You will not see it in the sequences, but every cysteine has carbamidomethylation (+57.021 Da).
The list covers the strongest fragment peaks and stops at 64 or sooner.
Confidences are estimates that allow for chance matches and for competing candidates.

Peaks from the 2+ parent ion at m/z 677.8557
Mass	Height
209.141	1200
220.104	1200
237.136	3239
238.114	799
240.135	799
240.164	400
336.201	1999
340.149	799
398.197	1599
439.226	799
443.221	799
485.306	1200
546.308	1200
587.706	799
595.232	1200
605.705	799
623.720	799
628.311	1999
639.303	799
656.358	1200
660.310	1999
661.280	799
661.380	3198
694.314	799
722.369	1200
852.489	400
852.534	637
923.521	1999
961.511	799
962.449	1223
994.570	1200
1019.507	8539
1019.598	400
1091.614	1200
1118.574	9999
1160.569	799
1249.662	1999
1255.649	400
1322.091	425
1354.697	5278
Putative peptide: VHVGGEDHVHLR (highly likely)
Modifications: none | Elemental formula: C58H91N21O17 | Calculated mass: 1353.6902 Da | Mass error: +4.9 ppm | Bonds covered: 4 of 11
Peak assignments:
a2: 209.141
b2: 237.136
b3: 336.201
y11++: 628.311
y5: 661.380
b7: 694.314
y9: 1019.507
y10: 1118.574
y11: 1255.649
parent: 1354.697

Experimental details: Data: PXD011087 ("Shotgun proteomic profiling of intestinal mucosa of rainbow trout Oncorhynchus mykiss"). The sample was taken from Oncorhynchus mykiss. The sample: material: posterior intestinal mucosa; treatment: Yersinia ruckeri biotype 1 (CSF007-82) bath exposure; time: 3 days post exposure; extract: FASP tryptic digest. Peptides were generated by digestion with trypsin. Instrument used: TripleTOF 5600.